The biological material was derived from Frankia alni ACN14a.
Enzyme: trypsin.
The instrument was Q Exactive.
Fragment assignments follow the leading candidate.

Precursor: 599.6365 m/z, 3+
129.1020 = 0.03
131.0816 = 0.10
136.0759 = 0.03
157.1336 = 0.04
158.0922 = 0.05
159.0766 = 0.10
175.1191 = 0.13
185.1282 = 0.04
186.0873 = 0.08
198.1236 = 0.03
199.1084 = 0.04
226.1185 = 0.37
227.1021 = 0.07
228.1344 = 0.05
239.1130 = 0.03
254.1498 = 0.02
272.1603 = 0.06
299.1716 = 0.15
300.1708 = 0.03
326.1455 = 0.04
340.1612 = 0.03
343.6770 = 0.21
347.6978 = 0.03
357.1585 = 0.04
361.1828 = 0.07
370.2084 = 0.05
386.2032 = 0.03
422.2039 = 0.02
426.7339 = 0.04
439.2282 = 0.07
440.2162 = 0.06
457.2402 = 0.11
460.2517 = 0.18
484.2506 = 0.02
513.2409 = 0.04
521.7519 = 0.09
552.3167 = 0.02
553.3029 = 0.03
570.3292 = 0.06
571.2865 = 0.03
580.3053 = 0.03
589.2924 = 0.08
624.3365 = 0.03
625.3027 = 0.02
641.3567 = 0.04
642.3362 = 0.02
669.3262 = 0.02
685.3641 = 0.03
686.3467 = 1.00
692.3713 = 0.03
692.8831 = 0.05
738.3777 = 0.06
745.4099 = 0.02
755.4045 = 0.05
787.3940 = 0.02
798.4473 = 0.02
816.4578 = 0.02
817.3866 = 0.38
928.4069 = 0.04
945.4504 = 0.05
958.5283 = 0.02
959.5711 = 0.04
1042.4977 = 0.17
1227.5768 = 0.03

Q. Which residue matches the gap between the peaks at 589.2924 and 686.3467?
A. The gap equals 97.0543 and corresponds to proline (P), which has a residue mass of 97.0528.

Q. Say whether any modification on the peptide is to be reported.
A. Negative.

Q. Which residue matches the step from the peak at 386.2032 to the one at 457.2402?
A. Difference 71.0370, in line with alanine (A) (residue mass 71.0371).

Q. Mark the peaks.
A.
ion	m/z
y1 +R	175.12
y3 +GE	361.18
y4 +V	460.25
y5 +E	589.29
y6 +P	686.35
y6²⁺	343.68
y7 +M	817.39
y8 +Q	945.45
y9 +P	1042.50
y9²⁺	521.75
y11 +AN	1227.58
b2 +SA	159.08
b3 +I	272.16
b4 +N	386.20
b5 +A	457.24
b6 +I	570.33
b7 +A	641.36
b8 +N	755.40
y1-NH3	158.09
y5-H2O	571.29
y6-NH3	669.33
y9-NH3²⁺	513.24
b3-H2O	254.15
b5-H2O	439.23
b5-NH3	440.22
b6-H2O	552.32
b6-NH3	553.30
b7-NH3	624.34
b8-NH3	738.38
a2	131.08
int. AI-CO	157.13
int. AI	185.13
int. NA	186.09
int. PQ-CO	198.12
int. PE-CO	199.11
int. PQ	226.12
int. PE	227.10
int. IN	228.13
int. AIN	299.17
int. NPQ	340.16
int. PQM	357.16
int. AINA	370.21

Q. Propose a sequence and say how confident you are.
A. SAINAIANPQMPEVGER [99%]

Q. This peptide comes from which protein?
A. Polyribonucleotide nucleotidyltransferase (pnp, Q0RDT1), residues 633 to 649.

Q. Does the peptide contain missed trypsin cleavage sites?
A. None.

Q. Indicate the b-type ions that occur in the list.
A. b2, b3, b4, b5, b6, b7 and b8.

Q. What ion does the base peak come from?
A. The peak at m/z 686.3467 belongs to y6, i.e. the last 6 residues (PEVGER), charge 1+.